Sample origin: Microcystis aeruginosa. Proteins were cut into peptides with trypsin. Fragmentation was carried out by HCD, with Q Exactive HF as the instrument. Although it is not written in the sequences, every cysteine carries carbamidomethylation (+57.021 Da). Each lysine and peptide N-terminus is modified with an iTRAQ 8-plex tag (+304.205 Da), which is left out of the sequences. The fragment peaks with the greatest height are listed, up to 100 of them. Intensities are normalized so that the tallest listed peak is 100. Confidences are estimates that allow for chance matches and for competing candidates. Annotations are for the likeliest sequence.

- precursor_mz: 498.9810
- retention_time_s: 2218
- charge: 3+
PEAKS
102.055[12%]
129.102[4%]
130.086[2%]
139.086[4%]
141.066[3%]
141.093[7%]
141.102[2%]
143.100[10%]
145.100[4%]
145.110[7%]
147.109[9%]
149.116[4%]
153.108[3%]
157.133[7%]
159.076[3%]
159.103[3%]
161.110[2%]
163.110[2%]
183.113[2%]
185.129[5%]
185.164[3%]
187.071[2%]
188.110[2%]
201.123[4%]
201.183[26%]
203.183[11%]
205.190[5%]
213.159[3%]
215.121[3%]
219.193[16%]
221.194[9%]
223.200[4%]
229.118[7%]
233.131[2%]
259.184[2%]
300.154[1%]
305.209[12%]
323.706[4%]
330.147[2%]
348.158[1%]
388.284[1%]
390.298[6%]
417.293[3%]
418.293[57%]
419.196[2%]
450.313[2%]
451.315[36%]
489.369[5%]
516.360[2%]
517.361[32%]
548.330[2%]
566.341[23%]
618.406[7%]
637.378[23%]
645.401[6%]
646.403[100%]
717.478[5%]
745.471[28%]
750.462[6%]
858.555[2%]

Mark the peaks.
y1 +K 451.32, y2 +D 566.34, y3 +A 637.38, y4 +L 750.46, b1 +L 418.29, b2 +V 517.36, b3 +E 646.40, b4 +V 745.47, b5 +L 858.56, y2-H2O 548.33, a1 390.30, a2 489.37, a3 618.41, a4 717.48, internal LA-CO 157.13, internal AD-CO 159.08, internal LA 185.13, internal VL-CO 185.16, internal AD 187.07, internal VE-CO 201.12, internal VL 213.16, internal VE 229.12, internal LAD 300.15, imm(E) 102.06, intact tag 305.21

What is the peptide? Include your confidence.
LVEVLADK
Certainty: 99%

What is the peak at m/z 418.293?
m/z 418.293 is assigned as b1, that is, the first residue (L), charge 1+.

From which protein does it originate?
6-phosphogluconolactonase (pgl, B0JSQ3), residues 4 to 11.

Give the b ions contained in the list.
b1, b2, b3, b4 and b5.

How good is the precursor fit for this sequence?
The m/z calculates to 498.9832, so the error is -4.5 ppm.